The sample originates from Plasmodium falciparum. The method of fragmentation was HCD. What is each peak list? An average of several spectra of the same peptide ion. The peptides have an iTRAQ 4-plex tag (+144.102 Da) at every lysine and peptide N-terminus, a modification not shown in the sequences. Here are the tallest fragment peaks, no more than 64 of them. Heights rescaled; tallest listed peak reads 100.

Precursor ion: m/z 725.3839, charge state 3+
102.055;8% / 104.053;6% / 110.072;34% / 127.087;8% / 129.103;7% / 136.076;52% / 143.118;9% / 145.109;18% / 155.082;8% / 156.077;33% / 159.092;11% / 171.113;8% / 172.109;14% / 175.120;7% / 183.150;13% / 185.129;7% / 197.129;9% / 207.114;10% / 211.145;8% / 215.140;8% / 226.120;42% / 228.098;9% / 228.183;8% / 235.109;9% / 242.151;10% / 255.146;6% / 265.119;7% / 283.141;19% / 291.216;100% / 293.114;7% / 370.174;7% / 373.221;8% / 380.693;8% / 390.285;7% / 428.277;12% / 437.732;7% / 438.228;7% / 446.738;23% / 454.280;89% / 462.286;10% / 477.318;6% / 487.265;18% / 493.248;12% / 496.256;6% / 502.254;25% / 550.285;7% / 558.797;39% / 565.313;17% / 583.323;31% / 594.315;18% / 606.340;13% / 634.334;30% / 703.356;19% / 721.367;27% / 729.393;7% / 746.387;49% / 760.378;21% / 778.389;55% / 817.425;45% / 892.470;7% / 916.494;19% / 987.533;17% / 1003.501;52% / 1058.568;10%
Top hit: LDNFSGPQIAAVAYEYK
Chance of being right: 0.99
Monoisotopic mass: 2173.1299 Da
Explained peaks: immonium E at 102.06, int. GP-CO at 127.09, immonium Y at 136.08, int. AV-CO at 143.12, intact tag at 145.11, int. GP at 155.08, int. AV at 171.11, int. IA at 185.13, int. FS-CO at 207.11, int. PQ at 226.12, int. FS at 235.11, int. QI at 242.15, int. YE-CO at 265.12, int. GPQ at 283.14, y1 at 291.22, int. YE at 293.11, int. SGPQ at 370.17, b2 at 373.22, y2 at 454.28, b3 at 487.27, y3-H2O at 565.31, y3 at 583.32, a4 at 606.34, b4 at 634.33, b5-H2O at 703.36, b5 at 721.37, y4 at 746.39, b6-H2O at 760.38, b6 at 778.39, y5 at 817.43, y15-H2O^2 at 892.47, y6 at 916.49, y7 at 987.53, b8 at 1003.50, y8 at 1058.57